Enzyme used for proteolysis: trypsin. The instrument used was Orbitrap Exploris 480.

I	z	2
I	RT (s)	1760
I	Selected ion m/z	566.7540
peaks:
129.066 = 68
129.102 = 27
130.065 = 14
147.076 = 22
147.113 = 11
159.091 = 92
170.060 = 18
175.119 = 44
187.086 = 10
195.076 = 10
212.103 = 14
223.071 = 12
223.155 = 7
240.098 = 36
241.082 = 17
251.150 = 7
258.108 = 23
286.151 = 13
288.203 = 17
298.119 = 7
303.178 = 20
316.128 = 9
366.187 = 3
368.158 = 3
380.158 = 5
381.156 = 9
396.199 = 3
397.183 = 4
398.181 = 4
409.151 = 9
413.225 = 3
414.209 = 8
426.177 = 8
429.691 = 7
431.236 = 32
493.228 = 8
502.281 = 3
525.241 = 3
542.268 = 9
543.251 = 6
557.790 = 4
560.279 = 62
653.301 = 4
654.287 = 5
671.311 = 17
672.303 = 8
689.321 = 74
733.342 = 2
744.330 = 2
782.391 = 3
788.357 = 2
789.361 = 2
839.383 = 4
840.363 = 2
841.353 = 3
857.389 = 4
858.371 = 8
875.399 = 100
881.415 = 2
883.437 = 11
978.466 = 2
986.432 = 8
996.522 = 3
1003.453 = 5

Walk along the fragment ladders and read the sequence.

The uncharged mass of the precursor at m/z 566.7540 (2+) is 1131.493 Da.

y ladder, starting at 19.018 for water plus a proton, read from the C-terminus:
y1 175.119: +156.101 = R
y2 303.178: +128.059 = Q
y3 431.236: +128.058 = Q
y4 560.279: +129.043 = E
y5 689.321: +129.042 = E
y6 875.399: +186.078 = W
y7 1003.453: +128.054 = Q
MH+ - last y ion: 129.05 = E

Result: EQWEEQQR, 1131.495 Da (calculated).

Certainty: confident
Fragment matches: 159.091 [Imm-W]; 175.119 [y1]; 240.098 [b2-H2O]; 241.082 [b2-NH3]; 258.108 [b2]; 286.151 [y2-NH3]; 298.119 [WE-H2O internal]; 303.178 [y2]; 316.128 [WE internal]; 413.225 [y3-H2O]; 414.209 [y3-NH3]; 426.177 [b3-H2O]; 429.691 [y6-NH3²⁺]; 431.236 [y3]; 493.228 [y7-H2O²⁺]; 542.268 [y4-H2O]; 543.251 [y4-NH3]; 560.279 [y4]; 671.311 [y5-H2O]; 689.321 [y5]; 857.389 [y6-H2O]; 858.371 [y6-NH3]; 875.399 [y6]; 986.432 [y7-NH3]; 1003.453 [y7]